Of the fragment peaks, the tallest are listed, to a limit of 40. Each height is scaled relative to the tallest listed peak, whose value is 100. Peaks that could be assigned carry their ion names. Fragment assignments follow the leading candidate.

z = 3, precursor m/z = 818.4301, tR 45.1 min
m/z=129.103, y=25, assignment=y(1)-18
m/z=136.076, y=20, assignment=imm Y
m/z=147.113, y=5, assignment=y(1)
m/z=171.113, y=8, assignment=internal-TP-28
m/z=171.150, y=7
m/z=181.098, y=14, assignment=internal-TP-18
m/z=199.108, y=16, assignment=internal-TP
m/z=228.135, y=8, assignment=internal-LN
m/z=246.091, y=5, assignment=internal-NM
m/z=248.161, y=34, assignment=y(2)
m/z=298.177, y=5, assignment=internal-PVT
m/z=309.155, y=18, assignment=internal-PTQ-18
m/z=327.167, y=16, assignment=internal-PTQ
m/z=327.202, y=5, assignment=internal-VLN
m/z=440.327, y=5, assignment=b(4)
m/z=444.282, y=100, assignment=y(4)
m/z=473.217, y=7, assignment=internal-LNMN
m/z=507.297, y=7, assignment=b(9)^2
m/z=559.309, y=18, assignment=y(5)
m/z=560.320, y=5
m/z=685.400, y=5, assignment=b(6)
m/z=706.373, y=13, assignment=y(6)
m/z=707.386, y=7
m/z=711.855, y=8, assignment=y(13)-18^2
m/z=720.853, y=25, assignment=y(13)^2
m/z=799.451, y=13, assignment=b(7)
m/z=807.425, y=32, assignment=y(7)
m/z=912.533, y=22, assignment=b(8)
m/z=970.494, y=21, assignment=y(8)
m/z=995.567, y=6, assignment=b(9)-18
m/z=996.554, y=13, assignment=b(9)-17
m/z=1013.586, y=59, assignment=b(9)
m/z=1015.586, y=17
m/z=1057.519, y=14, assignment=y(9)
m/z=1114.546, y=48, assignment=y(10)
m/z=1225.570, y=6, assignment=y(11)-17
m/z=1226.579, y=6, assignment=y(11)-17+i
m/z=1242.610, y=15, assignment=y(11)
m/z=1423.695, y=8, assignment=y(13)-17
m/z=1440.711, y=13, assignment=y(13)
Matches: {"KVVLNMNLTPTQGSYTFDPVTK": 0.99}
Modifications: none | Molecular formula: C110H177N27O34S | Calculated mass: 2452.2672 Da | Error: +0.5 ppm | Residues whose order the peaks leave open: K1-L4, N5-M6, P10-T11, P19-V20

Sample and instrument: This one is from Homo sapiens. Note that fragmentation was by HCD.